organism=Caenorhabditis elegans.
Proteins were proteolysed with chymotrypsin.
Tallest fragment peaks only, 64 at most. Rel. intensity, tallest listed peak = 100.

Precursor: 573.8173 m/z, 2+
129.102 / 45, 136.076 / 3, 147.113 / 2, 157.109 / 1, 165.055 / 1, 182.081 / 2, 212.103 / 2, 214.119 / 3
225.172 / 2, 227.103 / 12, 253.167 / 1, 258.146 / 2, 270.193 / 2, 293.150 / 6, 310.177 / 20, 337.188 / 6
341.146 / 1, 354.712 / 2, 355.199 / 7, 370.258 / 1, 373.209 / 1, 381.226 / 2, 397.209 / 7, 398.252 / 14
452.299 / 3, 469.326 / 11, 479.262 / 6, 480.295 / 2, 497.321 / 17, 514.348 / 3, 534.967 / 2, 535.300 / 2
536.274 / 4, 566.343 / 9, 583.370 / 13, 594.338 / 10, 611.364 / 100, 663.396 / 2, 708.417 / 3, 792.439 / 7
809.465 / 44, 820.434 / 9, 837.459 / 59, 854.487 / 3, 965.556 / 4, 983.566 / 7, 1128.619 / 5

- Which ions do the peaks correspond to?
  182.081  y1
310.177  y2
536.274  y4
270.193  b2
398.252  b3
497.321  b4
611.364  b5
708.417  b6
354.712  b6^2
837.459  b7
965.556  b8
293.150  y2-NH3
253.167  b2-NH3
381.226  b3-NH3
480.295  b4-NH3
594.338  b5-NH3
820.434  b7-NH3
370.258  a3
469.326  a4
583.370  a5
809.465  a7
212.103  NP internal
214.119  VN internal
227.103  PE internal
258.146  EK internal
337.188  PEK-H2O internal
341.146  NPE internal
355.199  PEK internal
136.076  immonium Y

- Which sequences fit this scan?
  RIQVNPEKY (99%)

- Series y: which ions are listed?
  y1, y2 and y4.

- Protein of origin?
  Phosphate carrier protein, mitochondrial (F01G4.6, P40614), residues 70 to 78 (other genes whose proteins hold it: 1).

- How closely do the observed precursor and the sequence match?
  Since the calculated m/z is 573.8169, the error works out to +0.6 ppm.

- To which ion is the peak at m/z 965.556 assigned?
  The signal at m/z 965.556 is annotated b8: the first 8 residues (RIQVNPEK), charge 1+.